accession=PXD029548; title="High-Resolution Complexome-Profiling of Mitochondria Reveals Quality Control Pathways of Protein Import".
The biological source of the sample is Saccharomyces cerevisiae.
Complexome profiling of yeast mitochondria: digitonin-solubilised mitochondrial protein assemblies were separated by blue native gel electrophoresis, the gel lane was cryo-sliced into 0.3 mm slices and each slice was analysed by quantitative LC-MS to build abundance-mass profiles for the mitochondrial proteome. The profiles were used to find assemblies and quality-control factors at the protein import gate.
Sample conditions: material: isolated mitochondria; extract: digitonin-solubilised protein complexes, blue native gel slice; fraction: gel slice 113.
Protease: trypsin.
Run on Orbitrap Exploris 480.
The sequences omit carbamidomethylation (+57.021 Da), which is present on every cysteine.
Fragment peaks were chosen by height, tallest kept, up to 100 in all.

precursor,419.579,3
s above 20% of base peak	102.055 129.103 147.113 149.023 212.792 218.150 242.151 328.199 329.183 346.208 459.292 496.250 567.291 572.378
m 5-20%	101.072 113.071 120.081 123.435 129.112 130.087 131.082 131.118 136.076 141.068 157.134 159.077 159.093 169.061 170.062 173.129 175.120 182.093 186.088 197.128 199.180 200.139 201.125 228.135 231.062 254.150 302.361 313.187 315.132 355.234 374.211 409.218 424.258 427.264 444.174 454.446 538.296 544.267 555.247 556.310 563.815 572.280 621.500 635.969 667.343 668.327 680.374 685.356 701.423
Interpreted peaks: 459.292 y4; 129.103 y1-H2O; 329.183 y3-NH3; 572.378 y5; 218.150 y2; 102.055 imm(E); 328.199 y3-H2O; 346.208 y3; 147.113 y1; 556.310 b5; 685.356 b6; 101.072 imm(Q); 130.087 y1-NH3; 701.423 y6; 201.125 y2-NH3; 668.327 b6-NH3; 315.132 internal ANE; 200.139 y2-H2O; 667.343 b6-H2O; 538.296 b5-H2O; 444.174 internal ANEE; 355.234 internal LLQ; 427.264 b4; 563.815 y10-NH3 2+; 313.187 internal LQA
Putative IDs:
  LKANEELLQAK	firm
Modifications: none; Chemical formula: C55H97N15O18; Intensity explained: 58%; Bonds covered: 7 of 10; From protein: MICOS complex subunit MIC60 (MIC60, P36112); Species: Saccharomyces cerevisiae; Measured neutral mass: 1255.715 Da; Residues whose order the peaks leave open: L1-N4